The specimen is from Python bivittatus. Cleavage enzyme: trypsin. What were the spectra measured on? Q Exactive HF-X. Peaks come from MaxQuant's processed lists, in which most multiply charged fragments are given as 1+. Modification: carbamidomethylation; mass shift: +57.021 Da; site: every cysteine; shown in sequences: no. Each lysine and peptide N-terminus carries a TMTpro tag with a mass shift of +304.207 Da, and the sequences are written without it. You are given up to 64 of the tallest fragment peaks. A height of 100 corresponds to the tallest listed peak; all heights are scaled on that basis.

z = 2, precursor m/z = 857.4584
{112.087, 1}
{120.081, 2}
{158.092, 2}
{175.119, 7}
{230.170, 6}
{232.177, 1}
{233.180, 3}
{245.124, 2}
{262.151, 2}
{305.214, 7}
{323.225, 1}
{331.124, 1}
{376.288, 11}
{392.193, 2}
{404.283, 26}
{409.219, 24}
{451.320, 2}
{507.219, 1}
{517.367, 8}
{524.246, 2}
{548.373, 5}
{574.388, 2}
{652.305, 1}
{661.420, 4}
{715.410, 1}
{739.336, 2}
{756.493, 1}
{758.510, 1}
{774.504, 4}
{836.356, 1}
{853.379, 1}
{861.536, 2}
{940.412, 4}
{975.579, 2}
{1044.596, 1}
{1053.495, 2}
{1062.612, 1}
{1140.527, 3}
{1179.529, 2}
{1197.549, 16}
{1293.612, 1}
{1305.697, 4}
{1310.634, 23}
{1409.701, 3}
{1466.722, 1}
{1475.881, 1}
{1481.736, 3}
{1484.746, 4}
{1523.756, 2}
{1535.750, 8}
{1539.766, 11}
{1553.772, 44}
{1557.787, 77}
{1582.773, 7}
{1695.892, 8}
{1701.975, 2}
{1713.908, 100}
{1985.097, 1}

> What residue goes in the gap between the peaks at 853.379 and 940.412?
gap=87.033; residue=serine (S); residue mass=87.032

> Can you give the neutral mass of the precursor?
1712.902 Da, which is the difference m/z − 1.00728 multiplied by 2.

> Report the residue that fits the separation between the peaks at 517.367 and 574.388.
Delta = 57.021; match: glycine (G) (residue mass 57.021).

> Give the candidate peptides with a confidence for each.
VIGSLSNSQDFSR 99%

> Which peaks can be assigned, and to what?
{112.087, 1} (R-NH3 immonium)
{120.081, 2} (F immonium)
{158.092, 2} (y1-NH3)
{175.119, 7} (y1)
{230.170, 6} (?)
{232.177, 1} (?)
{233.180, 3} (?)
{245.124, 2} (y2-NH3)
{262.151, 2} (y2)
{305.214, 7} (cleaved tag)
{323.225, 1} (?)
{331.124, 1} (internal-SQD)
{376.288, 11} (a1)
{392.193, 2} (y3-NH3)
{404.283, 26} (b1)
{409.219, 24} (y3)
{451.320, 2} (?)
{507.219, 1} (y4-NH3)
{517.367, 8} (b2)
{524.246, 2} (y4)
{548.373, 5} (?)
{574.388, 2} (b3)
{652.305, 1} (y5)
{661.420, 4} (b4)
{715.410, 1} (?)
{739.336, 2} (y6)
{756.493, 1} (b5-H2O)
{758.510, 1} (?)
{774.504, 4} (b5)
{836.356, 1} (y7-NH3)
{853.379, 1} (y7)
{861.536, 2} (b6)
{940.412, 4} (y8)
{975.579, 2} (b7)
{1044.596, 1} (b8-H2O)
{1053.495, 2} (y9)
{1062.612, 1} (b8)
{1140.527, 3} (y10)
{1179.529, 2} (y11-H2O)
{1197.549, 16} (y11)
{1293.612, 1} (y12-NH3)
{1305.697, 4} (b10)
{1310.634, 23} (y12)
{1409.701, 3} (?)
{1466.722, 1} (?)
{1475.881, 1} (?)
{1481.736, 3} (?)
{1484.746, 4} (?)
{1523.756, 2} (?)
{1535.750, 8} (?)
{1539.766, 11} (?)
{1553.772, 44} (?)
{1557.787, 77} (?)
{1582.773, 7} (?)
{1695.892, 8} (?)
{1701.975, 2} (?)
{1713.908, 100} (prec)
{1985.097, 1} (?)